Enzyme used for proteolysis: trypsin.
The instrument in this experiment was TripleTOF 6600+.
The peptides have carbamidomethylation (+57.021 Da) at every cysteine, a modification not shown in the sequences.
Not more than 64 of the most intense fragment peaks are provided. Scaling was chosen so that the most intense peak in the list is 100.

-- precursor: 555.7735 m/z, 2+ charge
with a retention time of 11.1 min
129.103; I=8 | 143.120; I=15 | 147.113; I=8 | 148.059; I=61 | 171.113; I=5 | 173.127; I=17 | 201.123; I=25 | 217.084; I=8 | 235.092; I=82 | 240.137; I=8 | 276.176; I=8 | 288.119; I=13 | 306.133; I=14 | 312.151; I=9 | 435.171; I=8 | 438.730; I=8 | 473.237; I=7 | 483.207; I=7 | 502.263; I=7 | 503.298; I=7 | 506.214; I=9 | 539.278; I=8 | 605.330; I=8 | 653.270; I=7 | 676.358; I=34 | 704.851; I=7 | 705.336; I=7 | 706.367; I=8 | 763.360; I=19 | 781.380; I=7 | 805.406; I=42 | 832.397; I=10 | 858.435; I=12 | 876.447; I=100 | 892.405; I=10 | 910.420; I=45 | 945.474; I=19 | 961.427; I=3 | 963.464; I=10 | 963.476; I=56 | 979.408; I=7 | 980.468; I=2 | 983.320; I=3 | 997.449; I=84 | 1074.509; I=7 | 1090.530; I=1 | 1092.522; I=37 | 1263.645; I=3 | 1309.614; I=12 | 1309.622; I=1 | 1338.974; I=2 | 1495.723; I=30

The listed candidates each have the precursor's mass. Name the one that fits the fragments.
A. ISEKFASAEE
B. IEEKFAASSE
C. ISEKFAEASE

C, which is ISEKFAEASE. Count the b and y ions that match: 11 for A, 6 for B and 16 for C.

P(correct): 90%
Identified fragments: b8 at 876.447 | y9 at 997.449 | y2 at 235.092 | y1 at 148.059 | b9 at 963.476 | y8 at 910.420 | b7 at 805.406 | b6 at 676.358 | b2 at 201.123 | y7-H2O at 763.360 | b9-H2O at 945.474 | a2 at 173.127 | y3 at 306.133 | y3-H2O at 288.119 | b8-H2O at 858.435 | y8-H2O at 892.405 | b3-H2O at 312.151 | y5 at 506.214 | y2-H2O at 217.084 | y4 at 435.171 | b8++ at 438.730 | b5 at 605.330 | b9-H2O++ at 473.237 | y6 at 653.270 | y7 at 781.380